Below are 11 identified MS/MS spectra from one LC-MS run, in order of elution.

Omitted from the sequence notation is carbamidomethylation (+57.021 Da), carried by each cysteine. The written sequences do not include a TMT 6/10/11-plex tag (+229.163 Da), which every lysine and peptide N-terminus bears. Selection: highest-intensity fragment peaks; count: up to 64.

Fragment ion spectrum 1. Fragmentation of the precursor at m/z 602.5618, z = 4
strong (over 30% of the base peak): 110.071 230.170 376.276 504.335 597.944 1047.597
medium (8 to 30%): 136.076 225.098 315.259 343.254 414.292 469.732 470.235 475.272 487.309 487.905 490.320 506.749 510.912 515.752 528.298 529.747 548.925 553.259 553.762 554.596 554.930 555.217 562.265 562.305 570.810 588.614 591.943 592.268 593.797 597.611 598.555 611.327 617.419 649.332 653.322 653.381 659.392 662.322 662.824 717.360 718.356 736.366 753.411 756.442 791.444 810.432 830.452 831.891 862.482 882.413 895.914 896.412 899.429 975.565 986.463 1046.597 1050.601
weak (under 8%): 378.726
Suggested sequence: SSASSSYSHISHSNEIQK, very high, 99%
What each peak is:
- imm(H), 110.071
- imm(Y), 136.076
- int(SH), 225.098
- whole tag, 230.170
- y1, 376.276
- b3, 475.272
- y2-NH3, 487.309
- y2, 504.335
- b9-H2O 2+, 553.259
- b9-H2O 2+ isotope, 553.762
- b14 3+, 554.596
- b9 2+, 562.265
- b4, 562.305
- b15 3+, 597.611
- b15 3+ isotope, 597.944
- y3, 617.419
- b5, 649.332
- b11-H2O 2+, 653.322
- b11 2+, 662.322
- b6-H2O, 718.356
- b6, 736.366
- b15 2+, 895.914
- b7, 899.429
- b8, 986.463

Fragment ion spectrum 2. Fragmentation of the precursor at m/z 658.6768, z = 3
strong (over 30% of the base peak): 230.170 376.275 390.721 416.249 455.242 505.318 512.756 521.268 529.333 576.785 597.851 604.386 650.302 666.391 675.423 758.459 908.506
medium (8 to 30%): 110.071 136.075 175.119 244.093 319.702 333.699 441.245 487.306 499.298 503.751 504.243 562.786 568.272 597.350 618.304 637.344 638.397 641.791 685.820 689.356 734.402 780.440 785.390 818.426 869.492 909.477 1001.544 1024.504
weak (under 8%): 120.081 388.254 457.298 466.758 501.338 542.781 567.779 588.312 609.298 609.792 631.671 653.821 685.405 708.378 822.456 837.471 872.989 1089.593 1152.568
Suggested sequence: WLHNEDQM[Oxidation]AVEK, very high, 99%
What each peak is:
- imm(H), 110.071
- whole tag, 230.170
- int(NE), 244.093
- b3 2+, 333.699
- y1, 376.275
- a1, 388.254
- b4 2+, 390.721
- b1, 416.249
- b5 2+, 455.242
- y6-H2O 2+, 466.758
- y2-H2O, 487.306
- a2, 501.338
- b6-H2O 2+, 503.751
- b6-NH3 2+, 504.243
- y2, 505.318
- b6 2+, 512.756
- b2, 529.333
- b7-H2O 2+, 567.779
- b7-NH3 2+, 568.272
- b7 2+, 576.785
- y3, 604.386
- precursor-CH4SO 3+, 637.344
- a3, 638.397
- b8-NH3 2+, 641.791
- b8 2+, 650.302
- b3, 666.391
- y4, 675.423
- b9 2+, 685.820
- y5-CH4SO, 758.459
- b4, 780.440
- y5, 822.456
- b5, 909.477
- y7-CH4SO, 1001.544
- b6, 1024.504
- b7, 1152.568

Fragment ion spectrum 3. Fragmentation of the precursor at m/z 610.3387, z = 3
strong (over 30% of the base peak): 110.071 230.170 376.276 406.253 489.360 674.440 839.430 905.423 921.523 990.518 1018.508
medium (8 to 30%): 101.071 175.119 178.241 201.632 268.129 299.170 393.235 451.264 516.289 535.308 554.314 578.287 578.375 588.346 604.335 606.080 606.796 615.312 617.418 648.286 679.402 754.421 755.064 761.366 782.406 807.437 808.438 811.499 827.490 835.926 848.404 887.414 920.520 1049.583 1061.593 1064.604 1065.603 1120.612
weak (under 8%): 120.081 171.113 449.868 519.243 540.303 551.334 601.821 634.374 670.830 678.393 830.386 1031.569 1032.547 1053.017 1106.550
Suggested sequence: CEELSGLHGQLK, very high, 99%
What each peak is:
- imm(Q), 101.071
- imm(H), 110.071
- int(GL), 171.113
- whole tag, 230.170
- int(GQL), 299.170
- y1, 376.276
- y5 2+, 406.253
- y2, 489.360
- b2, 519.243
- b8 2+, 578.287
- precursor-H2O 3+, 604.335
- b9 2+, 606.796
- y3, 617.418
- b3, 648.286
- b10 2+, 670.830
- y4, 674.440
- b4, 761.366
- y5, 811.499
- b5-H2O, 830.386
- b5, 848.404
- b6-H2O, 887.414
- b6, 905.423
- a7, 990.518
- b7, 1018.508

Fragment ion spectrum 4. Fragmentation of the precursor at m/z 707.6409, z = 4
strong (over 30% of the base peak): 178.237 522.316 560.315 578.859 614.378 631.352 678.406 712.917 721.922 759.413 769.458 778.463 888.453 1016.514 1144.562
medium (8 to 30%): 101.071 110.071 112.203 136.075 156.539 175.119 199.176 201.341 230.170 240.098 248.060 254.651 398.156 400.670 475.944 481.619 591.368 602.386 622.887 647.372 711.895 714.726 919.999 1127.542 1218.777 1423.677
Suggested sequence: KEQAQLAQSLQQQEQASQGLR, very high, 99%
What each peak is:
- imm(Q), 101.071
- y1, 175.119
- whole tag, 230.170
- b5 2+, 522.316
- y5, 560.315
- b6 2+, 578.859
- b7 2+, 614.378
- y6, 631.352
- b8 2+, 678.406
- b9-H2O 2+, 712.917
- b9 2+, 721.922
- y7, 759.413
- b10-H2O 2+, 769.458
- b10 2+, 778.463
- y8, 888.453
- y9, 1016.514
- y10-NH3, 1127.542
- y10, 1144.562

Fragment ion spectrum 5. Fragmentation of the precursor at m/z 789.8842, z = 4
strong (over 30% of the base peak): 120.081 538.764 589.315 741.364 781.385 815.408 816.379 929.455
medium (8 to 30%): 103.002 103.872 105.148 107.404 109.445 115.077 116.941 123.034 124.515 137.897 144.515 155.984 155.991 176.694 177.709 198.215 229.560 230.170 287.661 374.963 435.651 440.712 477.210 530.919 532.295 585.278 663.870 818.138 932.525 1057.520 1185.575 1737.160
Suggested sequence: SGASGPENFQVGSMPPAQQQITSGQMHR, high, 90%
What each peak is:
- imm(F), 120.081
- whole tag, 230.170
- b4, 532.295
- b5, 589.315
- y13 2+, 741.364
- y21 3+, 781.385
- b7, 815.408
- y7, 816.379
- b8, 929.455
- y9, 1057.520
- y10, 1185.575

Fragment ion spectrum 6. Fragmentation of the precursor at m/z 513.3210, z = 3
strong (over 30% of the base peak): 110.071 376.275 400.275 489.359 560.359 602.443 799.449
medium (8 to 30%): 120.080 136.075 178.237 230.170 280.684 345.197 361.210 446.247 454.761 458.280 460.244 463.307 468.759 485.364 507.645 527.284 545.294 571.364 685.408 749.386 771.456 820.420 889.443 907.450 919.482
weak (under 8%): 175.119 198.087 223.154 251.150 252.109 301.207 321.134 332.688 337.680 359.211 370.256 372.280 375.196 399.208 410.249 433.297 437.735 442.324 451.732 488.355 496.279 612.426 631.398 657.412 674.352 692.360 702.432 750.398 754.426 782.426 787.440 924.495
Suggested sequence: DLLNNHILK, very high, 99%
What each peak is:
- imm(H), 110.071
- int(HI-CO), 223.154
- whole tag, 230.170
- int(HI), 251.150
- int(NH), 252.109
- b1, 345.197
- y4 2+, 370.256
- y1, 376.275
- b2, 458.280
- b6-NH3 2+, 460.244
- b6 2+, 468.759
- y2, 489.359
- precursor-NH3 3+, 507.645
- b3, 571.364
- y3, 602.443
- a4, 657.412
- b4, 685.408
- a5, 771.456
- b5-NH3, 782.426
- b5, 799.449
- b6-NH3, 919.482

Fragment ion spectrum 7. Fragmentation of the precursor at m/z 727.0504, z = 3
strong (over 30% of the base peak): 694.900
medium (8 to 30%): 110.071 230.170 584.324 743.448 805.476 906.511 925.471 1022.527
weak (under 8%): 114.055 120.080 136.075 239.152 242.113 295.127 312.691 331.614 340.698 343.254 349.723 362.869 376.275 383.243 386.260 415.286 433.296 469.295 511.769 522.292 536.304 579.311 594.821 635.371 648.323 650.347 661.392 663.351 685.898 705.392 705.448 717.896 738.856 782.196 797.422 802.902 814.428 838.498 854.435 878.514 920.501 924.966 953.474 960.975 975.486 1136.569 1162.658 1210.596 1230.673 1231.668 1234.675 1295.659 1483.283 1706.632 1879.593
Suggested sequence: LTALDYHNPAGFNCK, very high, 99%
What each peak is:
- imm(H), 110.071
- imm(F), 120.080
- imm(Y), 136.075
- whole tag, 230.170
- b1, 343.254
- y1, 376.275
- y7 2+, 511.769
- b7 2+, 522.292
- y2, 536.304
- b8 2+, 579.311
- y3, 650.347
- b10 2+, 663.351
- b5, 743.448
- y4, 797.422
- y5, 854.435
- a6, 878.514
- b6, 906.511
- y6, 925.471
- y7, 1022.527
- y8, 1136.569

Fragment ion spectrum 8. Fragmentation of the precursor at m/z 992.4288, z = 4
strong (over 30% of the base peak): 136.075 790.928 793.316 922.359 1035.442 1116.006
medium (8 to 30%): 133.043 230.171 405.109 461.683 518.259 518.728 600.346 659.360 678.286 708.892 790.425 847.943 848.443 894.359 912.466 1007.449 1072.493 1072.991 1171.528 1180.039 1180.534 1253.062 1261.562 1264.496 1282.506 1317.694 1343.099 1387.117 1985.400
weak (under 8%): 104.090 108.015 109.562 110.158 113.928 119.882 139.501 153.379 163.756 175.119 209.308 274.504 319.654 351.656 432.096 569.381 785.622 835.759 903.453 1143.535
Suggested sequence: CQCDELCSYYQSCCEDYVAECKPQVTR, very high, 99%
What each peak is:
- imm(C(cam)), 133.043
- imm(Y), 136.075
- y1, 175.119
- whole tag, 230.171
- int(CDE), 405.109
- b2, 518.259
- y5, 600.346
- y9 2+, 659.360
- b3, 678.286
- y10 2+, 708.892
- y11 2+, 790.425
- y11 2+ isotope, 790.928
- b4, 793.316
- y12 2+, 847.943
- y12 2+ isotope, 848.443
- a5, 894.359
- y13-H2O 2+, 903.453
- y13 2+, 912.466
- b5, 922.359
- a6, 1007.449
- b6, 1035.442
- y15 2+, 1072.493
- y15 2+ isotope, 1072.991
- y16 2+, 1116.006
- y17-NH3 2+, 1171.528
- y17 2+, 1180.039
- y17 2+ isotope, 1180.534
- y18-NH3 2+, 1253.062
- y18 2+, 1261.562
- b8-H2O, 1264.496
- b8, 1282.506
- y19 2+, 1343.099

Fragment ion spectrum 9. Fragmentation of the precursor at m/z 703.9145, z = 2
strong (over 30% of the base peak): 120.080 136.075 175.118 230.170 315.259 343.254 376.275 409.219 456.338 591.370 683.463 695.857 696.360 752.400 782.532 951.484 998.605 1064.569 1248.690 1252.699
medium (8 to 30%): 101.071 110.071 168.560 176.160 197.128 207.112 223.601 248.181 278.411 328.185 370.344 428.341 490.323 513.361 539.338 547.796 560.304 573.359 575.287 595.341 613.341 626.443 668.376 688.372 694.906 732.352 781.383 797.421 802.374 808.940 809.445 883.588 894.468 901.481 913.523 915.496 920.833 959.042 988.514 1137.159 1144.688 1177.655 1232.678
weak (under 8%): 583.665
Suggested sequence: LLGLGVTDFSR, very high, 99%
What each peak is:
- imm(F), 120.080
- y1, 175.118
- whole tag, 230.170
- a1, 315.259
- b1, 343.254
- y3, 409.219
- a2, 428.341
- b2, 456.338
- b3, 513.361
- b4, 626.443
- b5, 683.463
- precursor-H2O 2+, 694.906
- y7, 781.383
- b6, 782.532
- b7, 883.588
- y8, 894.468
- y9, 951.484
- b8, 998.605
- y10, 1064.569

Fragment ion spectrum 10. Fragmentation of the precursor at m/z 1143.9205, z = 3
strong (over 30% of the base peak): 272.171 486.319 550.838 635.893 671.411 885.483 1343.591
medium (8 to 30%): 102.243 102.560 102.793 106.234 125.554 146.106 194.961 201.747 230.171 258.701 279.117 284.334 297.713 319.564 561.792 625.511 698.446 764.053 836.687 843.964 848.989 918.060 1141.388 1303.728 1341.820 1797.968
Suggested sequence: KVAVDELGAQGCTVTVSDLYAMDFEPR, high, 90%
What each peak is:
- whole tag, 230.171
- y2, 272.171
- b5 2+, 486.319
- b6 2+, 550.838
- b8 2+, 635.893
- b9 2+, 671.411
- b12 2+, 843.964
- b13-H2O 2+, 885.483
- b9, 1341.820
- y11, 1343.591

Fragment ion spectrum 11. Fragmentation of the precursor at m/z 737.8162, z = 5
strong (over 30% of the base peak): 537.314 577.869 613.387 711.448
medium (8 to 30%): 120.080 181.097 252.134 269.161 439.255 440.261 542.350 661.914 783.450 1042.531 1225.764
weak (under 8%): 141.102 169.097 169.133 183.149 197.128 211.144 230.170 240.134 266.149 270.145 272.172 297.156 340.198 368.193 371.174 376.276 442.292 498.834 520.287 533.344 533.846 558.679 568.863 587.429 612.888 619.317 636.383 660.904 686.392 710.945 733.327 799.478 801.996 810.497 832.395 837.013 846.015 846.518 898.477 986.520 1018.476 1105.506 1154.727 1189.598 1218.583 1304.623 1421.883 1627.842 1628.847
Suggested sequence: KPAAGLSAAPVPTAPAAGAPLLDFGSDFVPPAPR, very high, 99%
What each peak is:
- imm(F), 120.080
- int(PA-CO), 141.102
- int(PA), 169.097
- int(PV-CO), 169.133
- int(PL-CO), 183.149
- int(PV), 197.128
- int(PL), 211.144
- whole tag, 230.170
- int(PAA), 240.134
- int(PTA-H2O), 252.134
- int(PPA), 266.149
- y5 2+, 269.161
- int(PTA), 270.145
- y2, 272.172
- int(PAAG), 297.156
- int(PAAGA), 368.193
- int(PLLD), 439.255
- y4, 440.261
- b5 2+, 442.292
- b6 2+, 498.834
- y5-NH3, 520.287
- b7-H2O 2+, 533.344
- b7-H2O 2+ isotope, 533.846
- y5, 537.314
- b7 2+, 542.350
- b8-H2O 2+, 568.863
- b8 2+, 577.869
- b1, 587.429
- b9 2+, 613.387
- y6, 636.383
- b10 2+, 661.914
- b11 2+, 711.448
- y7, 783.450
- b13 2+, 810.497
- b14-H2O 2+, 837.013
- b14 2+, 846.015
- b14 2+ isotope, 846.518
- y8, 898.477
- y10, 1042.531
- b8, 1154.727
- y11, 1189.598
- b9, 1225.764
- y12, 1304.623
- b11, 1421.883
- y15, 1627.842
- y15 isotope, 1628.847

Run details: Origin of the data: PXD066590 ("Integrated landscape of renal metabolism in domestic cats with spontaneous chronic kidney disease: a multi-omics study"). The sample was taken from Felis catus. Digest: trypsin. MS instrument: Orbitrap Fusion Lumos.